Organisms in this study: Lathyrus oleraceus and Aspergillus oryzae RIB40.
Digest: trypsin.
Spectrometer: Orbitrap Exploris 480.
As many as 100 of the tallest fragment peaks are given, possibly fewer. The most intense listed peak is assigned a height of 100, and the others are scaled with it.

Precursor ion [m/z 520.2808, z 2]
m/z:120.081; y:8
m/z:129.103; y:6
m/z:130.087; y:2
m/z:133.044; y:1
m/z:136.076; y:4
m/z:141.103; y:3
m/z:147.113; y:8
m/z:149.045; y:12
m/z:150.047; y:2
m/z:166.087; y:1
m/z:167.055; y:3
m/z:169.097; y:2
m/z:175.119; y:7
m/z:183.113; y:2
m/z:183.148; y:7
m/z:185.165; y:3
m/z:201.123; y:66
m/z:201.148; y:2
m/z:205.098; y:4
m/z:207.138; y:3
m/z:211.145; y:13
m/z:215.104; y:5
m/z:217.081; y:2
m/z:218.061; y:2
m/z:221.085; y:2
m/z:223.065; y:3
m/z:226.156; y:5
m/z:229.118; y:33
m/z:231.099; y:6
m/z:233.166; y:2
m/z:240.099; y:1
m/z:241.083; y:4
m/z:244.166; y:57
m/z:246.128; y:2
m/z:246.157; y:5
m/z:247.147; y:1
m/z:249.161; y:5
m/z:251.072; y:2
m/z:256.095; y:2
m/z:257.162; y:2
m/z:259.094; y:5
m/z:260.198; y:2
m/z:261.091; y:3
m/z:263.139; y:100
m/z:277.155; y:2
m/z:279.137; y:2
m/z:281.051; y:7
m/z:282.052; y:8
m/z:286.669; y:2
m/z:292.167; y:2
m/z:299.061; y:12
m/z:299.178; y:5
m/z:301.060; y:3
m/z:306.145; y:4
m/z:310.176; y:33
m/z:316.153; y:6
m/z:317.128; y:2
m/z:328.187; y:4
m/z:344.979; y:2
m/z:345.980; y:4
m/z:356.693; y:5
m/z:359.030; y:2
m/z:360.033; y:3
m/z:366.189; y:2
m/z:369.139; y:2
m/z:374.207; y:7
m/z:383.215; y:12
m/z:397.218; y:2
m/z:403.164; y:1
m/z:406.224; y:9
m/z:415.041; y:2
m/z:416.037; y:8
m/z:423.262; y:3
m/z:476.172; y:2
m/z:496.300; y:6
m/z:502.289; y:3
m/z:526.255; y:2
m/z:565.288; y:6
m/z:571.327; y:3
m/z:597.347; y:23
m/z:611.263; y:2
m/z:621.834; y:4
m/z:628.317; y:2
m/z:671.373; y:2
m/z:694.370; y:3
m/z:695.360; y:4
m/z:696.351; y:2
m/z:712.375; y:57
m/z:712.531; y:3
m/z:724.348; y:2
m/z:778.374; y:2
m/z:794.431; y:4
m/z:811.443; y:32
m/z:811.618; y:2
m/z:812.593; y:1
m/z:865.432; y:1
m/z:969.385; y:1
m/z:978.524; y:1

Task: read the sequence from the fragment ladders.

The precursor, m/z 520.2808 with charge state 2+, has neutral mass 1038.547 Da.

y fragments, read from the C-terminus, starting with one water and one proton (19.018):
y1 175.119: +156.101 = R
y2 246.157: +71.038 = A
y3 383.215: +137.058 = H
y4 496.300: +113.085 = L/I
y5 597.347: +101.047 = T
y6 712.375: +115.028 = D
y7 811.443: +99.068 = V
MH+ exceeds the last y ion by 228.11, corresponding to a gap (could be D + L/I, or E + V, or M + P, in either order)

Series: b; read from: N-terminus; start: a proton (1.007):
b2 229.118: +228.111 = a gap (could be D + L/I, or E + V, or M + P, in either order)
b3 328.187: +99.069 = V

Partial sequence: [228.111 Da]VDTLHAR. Any L could be I.

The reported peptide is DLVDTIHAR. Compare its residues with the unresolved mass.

228.111: DL, 228.111 by calculation
The peptide's calculated mass is 1038.546 Da.

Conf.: near certain, 99%
Peaks accounted for:
m/z 201.12: a2
m/z 712.38: y6
m/z 310.18: b3-H2O
m/z 229.12: b2
m/z 811.44: y7
m/z 597.35: y5
m/z 383.22: y3
m/z 406.22: y7^2
m/z 175.12: y1
m/z 496.30: y4
m/z 316.15: internal VDT
m/z 246.16: y2
m/z 299.18: y5^2
m/z 356.69: y6^2
m/z 215.10: internal VD
m/z 328.19: b3
m/z 694.37: y6-H2O
m/z 526.26: b5-H2O
m/z 366.19: y3-NH3
m/z 397.22: y7-H2O^2
m/z 217.08: internal DT